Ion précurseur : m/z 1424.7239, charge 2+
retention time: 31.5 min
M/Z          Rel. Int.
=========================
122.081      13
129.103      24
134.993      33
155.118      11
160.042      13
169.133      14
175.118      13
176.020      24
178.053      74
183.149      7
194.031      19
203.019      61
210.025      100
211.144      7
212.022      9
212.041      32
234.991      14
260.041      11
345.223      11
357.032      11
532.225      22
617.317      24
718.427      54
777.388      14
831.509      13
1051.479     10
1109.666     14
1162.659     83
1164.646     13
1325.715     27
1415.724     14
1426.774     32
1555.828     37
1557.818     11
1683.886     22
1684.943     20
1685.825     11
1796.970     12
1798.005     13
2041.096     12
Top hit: LDSTDIYNELKETYPAYLPLYVAR picked at isotope +1, moderate, 70%; or LDSTDIYN[+0.9840]ELKETYPAYLPLYVAR, very low, 15%
Deamidation and a 13C precursor both add about 1 Da.
Protein: Tripeptidyl-peptidase 2 (Tpp2, Q64514)
Position in protein: 1049-1072
Species: Mus musculus
Precursor neutral mass: 2847.433 Da (M+1 peak)
Matched peaks under the best match: 175.118 (y1); 345.223 (y3); 532.225 (b5); 718.427 (y6); 831.509 (y7); 1162.659 (y10); 1325.715 (y11); 1415.724 (precursor-NH3(2+)); 1426.774 (y12); 1555.828 (y13); 1683.886 (y14); 1796.970 (y15)

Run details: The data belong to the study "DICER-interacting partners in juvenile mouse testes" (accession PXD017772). This one is from Mus musculus. Sample conditions: material: testis lysate; time: 17-18 days postpartum; treatment: anti-DICER immunoprecipitation; extract: immunoprecipitate, on-bead trypsin digest. The proteins were cleaved with trypsin. Instrument and fragmentation method: Q Exactive HF-X, HCD.